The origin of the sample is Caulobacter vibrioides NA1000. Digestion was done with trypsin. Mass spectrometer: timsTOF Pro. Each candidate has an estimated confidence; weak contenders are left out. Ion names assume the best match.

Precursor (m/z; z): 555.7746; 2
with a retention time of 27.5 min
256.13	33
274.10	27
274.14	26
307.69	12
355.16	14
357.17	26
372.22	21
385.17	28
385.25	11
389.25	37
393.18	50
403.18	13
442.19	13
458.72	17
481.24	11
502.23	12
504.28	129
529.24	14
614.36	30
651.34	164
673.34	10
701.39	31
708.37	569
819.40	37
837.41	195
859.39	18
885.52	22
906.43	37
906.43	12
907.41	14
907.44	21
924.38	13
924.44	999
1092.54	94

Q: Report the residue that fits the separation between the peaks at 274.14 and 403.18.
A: The difference is 129.04, which corresponds to glutamate (E), residue mass 129.04.

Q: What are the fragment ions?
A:
389.25,y_3 +TLR
504.28,y_4 +D
651.34,y_5 +F
708.37,y_6 +G
837.41,y_7 +E
924.44,y_8 +S
274.14,b_3 +SVS
403.18,b_4 +E
372.22,y_3-NH3
819.40,y_7-H2O
906.43,y_8-H2O
907.41,y_8-NH3
256.13,b_3-H2O
385.17,b_4-H2O
442.19,b_5-H2O
274.10,int. SEG

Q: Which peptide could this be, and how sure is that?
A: SVSEGFDTLR [near certain]

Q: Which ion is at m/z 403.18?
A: m/z 403.18 is labelled b_4, which refers to the first 4 residues (SVSE), charge 1+.